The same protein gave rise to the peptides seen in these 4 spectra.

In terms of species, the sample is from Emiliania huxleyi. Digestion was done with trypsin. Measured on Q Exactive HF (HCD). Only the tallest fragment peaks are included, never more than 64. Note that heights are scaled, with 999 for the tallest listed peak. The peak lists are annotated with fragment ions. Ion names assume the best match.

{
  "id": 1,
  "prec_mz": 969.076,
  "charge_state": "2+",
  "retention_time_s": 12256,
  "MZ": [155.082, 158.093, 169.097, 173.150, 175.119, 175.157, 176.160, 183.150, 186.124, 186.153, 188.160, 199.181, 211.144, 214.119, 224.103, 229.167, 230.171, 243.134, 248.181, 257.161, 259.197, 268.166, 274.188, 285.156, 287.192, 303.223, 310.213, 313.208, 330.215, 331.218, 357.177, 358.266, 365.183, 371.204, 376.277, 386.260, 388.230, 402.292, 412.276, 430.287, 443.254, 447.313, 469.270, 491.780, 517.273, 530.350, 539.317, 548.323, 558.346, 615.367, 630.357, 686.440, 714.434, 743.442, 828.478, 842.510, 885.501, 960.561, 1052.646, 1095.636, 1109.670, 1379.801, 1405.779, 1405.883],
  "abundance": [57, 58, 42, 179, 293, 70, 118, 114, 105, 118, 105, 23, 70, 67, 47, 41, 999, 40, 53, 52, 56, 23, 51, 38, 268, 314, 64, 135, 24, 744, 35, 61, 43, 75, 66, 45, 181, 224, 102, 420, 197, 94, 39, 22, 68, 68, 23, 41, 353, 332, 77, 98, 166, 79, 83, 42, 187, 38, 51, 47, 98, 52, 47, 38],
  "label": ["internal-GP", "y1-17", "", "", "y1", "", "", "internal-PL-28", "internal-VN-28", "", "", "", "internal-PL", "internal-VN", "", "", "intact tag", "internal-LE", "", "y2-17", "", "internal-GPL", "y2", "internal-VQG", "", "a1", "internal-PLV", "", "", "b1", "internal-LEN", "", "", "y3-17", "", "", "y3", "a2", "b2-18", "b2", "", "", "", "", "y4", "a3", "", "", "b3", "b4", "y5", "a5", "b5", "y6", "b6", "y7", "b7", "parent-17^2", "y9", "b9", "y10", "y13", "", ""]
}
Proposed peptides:
  [+229.1629]-TVQGVNGPLVILENVR (99%)

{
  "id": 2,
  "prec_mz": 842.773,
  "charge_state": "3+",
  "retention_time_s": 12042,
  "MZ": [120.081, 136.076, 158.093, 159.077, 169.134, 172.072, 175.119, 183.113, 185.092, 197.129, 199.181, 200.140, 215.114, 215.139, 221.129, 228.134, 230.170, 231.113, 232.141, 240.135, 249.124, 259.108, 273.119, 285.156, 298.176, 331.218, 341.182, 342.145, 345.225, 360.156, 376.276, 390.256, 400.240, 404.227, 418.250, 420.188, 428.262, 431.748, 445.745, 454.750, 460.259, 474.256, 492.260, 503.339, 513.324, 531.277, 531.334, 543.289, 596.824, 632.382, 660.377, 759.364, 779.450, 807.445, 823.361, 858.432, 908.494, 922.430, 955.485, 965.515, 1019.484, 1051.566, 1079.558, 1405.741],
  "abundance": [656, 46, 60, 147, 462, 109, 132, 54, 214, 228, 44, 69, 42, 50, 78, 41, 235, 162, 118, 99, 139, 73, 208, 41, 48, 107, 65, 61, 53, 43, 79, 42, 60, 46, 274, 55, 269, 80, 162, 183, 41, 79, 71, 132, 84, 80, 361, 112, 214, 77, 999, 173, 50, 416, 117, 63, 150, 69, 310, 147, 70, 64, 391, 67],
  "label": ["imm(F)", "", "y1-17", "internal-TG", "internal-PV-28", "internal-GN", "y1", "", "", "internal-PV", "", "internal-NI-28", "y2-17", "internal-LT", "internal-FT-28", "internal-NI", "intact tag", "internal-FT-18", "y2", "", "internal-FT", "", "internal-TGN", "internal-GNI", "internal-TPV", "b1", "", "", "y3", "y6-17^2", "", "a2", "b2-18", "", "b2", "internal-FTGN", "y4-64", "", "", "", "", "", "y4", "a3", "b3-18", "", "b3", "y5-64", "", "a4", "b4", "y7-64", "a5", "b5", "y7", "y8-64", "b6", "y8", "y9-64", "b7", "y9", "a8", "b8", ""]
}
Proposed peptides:
  [+229.1629]-TSIEFTGNILTTPVSEDM[+15.9949]LGR (99%)

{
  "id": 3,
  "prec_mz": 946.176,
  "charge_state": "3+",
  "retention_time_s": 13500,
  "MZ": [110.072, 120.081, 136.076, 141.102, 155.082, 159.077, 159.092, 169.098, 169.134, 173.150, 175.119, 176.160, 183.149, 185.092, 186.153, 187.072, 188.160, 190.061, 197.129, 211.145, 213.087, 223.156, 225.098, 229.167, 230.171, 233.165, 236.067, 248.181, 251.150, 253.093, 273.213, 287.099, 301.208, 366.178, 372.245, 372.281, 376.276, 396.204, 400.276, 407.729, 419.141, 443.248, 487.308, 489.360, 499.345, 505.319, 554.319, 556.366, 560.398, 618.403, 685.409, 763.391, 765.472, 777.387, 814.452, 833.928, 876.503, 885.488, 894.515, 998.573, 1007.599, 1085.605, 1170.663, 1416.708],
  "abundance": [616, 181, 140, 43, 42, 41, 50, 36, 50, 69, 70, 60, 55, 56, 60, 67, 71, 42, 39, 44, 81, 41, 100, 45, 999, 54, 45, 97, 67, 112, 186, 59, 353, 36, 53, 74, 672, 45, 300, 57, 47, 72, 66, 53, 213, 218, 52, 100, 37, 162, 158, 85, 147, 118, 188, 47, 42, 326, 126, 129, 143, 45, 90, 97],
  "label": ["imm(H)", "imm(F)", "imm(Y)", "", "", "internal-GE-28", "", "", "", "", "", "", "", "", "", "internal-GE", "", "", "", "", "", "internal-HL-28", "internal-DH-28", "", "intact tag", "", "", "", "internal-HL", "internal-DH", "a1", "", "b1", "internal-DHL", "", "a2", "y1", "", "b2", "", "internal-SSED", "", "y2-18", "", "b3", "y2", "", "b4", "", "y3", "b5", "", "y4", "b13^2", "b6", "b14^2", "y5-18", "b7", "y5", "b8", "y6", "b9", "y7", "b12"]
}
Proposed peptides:
  [+229.1629]-AVVGEEALSSEDHLYLEFLEK[+229.1629] (99%)

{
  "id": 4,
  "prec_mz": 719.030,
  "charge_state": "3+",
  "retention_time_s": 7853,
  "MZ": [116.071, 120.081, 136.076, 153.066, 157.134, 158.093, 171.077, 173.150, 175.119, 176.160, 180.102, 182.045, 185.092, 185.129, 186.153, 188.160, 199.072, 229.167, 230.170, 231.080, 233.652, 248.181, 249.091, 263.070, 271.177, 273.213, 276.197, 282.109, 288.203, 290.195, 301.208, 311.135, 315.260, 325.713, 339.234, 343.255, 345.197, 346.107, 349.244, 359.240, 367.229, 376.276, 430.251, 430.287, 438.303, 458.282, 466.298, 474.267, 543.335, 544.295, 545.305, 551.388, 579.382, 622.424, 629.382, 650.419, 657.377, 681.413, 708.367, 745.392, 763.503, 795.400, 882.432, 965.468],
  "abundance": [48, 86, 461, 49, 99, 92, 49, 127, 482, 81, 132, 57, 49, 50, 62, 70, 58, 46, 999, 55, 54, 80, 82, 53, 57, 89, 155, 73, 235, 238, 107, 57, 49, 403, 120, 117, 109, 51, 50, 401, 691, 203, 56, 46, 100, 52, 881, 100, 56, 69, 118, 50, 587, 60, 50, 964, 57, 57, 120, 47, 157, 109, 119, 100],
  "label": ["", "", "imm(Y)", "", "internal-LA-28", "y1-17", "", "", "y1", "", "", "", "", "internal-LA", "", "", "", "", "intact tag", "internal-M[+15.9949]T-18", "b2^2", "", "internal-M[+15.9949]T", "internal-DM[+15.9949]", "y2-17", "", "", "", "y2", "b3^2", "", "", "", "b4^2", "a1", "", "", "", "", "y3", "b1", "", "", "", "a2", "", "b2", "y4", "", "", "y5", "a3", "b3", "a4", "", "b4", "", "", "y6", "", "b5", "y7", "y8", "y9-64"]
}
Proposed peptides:
  [+229.1629]-HVLAIM[+15.9949]TDM[+15.9949]SSYADALR (99%)

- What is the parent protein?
  Vacuolar proton pump subunit B (ATPVB, R1ESF0).

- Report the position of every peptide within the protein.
  TVQGVNGPLVILENVR (23-38), TSIEFTGNILTTPVSEDMLGR (84-104), HVLAIMTDMSSYADALR (268-284), AVVGEEALSSEDHLYLEFLEK (413-433).

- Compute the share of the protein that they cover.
  Sequence coverage: 75/484 residues, 15%.